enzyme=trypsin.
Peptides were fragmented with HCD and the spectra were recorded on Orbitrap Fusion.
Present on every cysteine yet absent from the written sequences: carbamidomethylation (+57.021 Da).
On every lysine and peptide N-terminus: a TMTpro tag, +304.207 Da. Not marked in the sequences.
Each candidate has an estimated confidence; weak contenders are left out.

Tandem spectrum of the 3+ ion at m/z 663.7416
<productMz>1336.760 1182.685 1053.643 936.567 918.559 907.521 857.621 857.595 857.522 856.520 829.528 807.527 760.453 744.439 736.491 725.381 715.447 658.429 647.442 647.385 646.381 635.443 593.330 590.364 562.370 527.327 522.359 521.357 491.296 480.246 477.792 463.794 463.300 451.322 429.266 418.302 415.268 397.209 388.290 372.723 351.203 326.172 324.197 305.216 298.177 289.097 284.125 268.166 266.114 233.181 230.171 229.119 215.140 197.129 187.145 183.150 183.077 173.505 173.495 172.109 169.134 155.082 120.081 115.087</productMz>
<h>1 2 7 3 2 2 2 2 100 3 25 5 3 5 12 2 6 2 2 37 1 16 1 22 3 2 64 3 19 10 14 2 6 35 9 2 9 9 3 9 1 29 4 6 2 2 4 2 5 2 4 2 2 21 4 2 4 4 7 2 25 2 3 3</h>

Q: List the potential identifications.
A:
1. WVGPLPVEATLAK	99%

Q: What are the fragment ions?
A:
451.32	y1
522.36	y2
635.44	y3
736.49	y4
807.53	y5
936.57	y6
491.30	b1
590.36	b2
647.39	b3
744.44	b4
857.52	b5
1053.64	b7
1182.69	b8
918.56	y6-H2O
1336.76	b10-H2O
463.30	a1
562.37	a2
829.53	a5
155.08	int. GP
169.13	int. PV-CO
187.15	int. TL-CO
197.13	int. PV
215.14	int. TL
229.12	int. VE
268.17	int. GPL
326.17	int. PVE
397.21	int. PVEA
305.22	cleaved tag